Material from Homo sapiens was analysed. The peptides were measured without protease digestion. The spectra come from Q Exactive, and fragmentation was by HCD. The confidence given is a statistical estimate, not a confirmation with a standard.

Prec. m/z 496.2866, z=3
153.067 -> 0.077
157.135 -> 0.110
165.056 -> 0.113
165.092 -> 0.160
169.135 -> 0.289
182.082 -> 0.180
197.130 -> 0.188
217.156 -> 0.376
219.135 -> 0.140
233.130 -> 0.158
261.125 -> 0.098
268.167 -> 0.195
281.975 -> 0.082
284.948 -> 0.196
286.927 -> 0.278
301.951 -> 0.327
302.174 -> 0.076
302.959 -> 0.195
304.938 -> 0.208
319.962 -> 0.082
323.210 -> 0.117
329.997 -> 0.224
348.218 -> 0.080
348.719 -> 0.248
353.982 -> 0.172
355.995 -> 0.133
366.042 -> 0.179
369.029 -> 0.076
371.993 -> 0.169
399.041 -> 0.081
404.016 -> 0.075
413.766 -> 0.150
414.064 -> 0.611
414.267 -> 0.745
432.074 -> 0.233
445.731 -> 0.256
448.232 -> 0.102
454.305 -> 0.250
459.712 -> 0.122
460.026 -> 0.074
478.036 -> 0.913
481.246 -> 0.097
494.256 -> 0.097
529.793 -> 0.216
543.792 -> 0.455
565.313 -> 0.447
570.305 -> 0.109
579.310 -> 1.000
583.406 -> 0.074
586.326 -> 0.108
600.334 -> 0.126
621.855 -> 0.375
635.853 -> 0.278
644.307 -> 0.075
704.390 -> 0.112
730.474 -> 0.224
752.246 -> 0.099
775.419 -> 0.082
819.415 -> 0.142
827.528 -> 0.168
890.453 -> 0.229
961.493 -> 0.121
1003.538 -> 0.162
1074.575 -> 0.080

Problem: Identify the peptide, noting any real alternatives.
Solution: RYQGKADAPVALVV
Confidence: secure, 99%

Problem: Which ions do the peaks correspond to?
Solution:
217.156 → y2+
268.167 → int(APV)
445.731 → b8++
448.232 → b3+
494.256 → b9++
543.792 → b10++
570.305 → b11-H2O++
579.310 → b11++
635.853 → b12++
704.390 → b6+
819.415 → b7+
890.453 → b8+

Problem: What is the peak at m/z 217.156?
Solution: The peak at m/z 217.156 is y2+: the last 2 residues (VV), charge 1+.

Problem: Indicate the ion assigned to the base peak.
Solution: The identity of the m/z 579.310 peak is b11++: the first 11 residues (RYQGKADAPVA), charge 2+.

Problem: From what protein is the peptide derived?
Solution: Zinc phosphodiesterase ELAC protein 2 (ELAC2, Q9BQ52), residues 328 to 341.